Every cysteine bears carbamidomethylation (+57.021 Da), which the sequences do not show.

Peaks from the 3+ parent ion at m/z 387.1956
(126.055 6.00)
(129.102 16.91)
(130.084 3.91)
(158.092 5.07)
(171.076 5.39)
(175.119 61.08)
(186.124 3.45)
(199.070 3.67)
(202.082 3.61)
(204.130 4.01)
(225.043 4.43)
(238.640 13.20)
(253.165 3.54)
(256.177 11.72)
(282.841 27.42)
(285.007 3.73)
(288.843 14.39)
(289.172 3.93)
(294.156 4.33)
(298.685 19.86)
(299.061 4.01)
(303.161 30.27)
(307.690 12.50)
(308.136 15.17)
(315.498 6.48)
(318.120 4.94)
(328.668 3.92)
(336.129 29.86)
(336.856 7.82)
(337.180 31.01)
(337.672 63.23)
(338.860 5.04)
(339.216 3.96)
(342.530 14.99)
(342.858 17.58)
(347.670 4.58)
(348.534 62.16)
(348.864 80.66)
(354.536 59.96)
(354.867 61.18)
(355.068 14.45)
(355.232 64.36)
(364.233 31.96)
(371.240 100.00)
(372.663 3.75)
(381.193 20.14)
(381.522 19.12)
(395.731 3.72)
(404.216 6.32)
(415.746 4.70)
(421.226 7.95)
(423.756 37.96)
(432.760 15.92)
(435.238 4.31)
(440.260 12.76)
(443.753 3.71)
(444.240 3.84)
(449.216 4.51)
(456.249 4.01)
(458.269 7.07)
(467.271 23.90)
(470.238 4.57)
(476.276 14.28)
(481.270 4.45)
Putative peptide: QSHLRS(ph)PVR
Conf.: 0.99
Precursor error: -0.8 ppm; From protein: Mitotic deacetylase-associated SANT domain protein (MIDEAS, Q6PJG2); Protein positions: 631-639; Precursor neutral mass: 1158.565 Da; Peptide ends: one end was not made by the enzyme; Order not shown by the fragments: Q1-S2, R5-S6, P7-V8
Assigned peaks:
* 175.12 = y1 +R
* 371.24 = y3 +PV
* 186.12 = y3++
* 347.67 = y5++ +RS(ph)
* 404.22 = y6++ +L
* 315.50 = y7+++ +H
* 158.09 = y1-NH3
* 256.18 = y2-H2O
* 440.26 = y4-H3PO4
* 298.69 = y5-H3PO4++
* 355.23 = y6-H3PO4++
* 423.76 = y7-H3PO4++
* 467.27 = y8-H3PO4++
* 199.07 = b2-NH3
* 336.13 = b3-NH3
* 449.22 = b4-NH3
* 303.16 = b5-NH3++
* 444.24 = b8-H3PO4++
* 354.54 = prec-H3PO4+++
* 381.19 = prec-H2O+++
* 381.52 = prec-NH3+++
* 354.87 = prec-H3PO4+++ M+1

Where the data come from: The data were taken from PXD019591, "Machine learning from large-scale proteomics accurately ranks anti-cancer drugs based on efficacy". The sample originates from Homo sapiens. Conditions of this sample: material: cancer cell line. Proteins were subjected to digestion with trypsin. Instrument: Q Exactive Plus.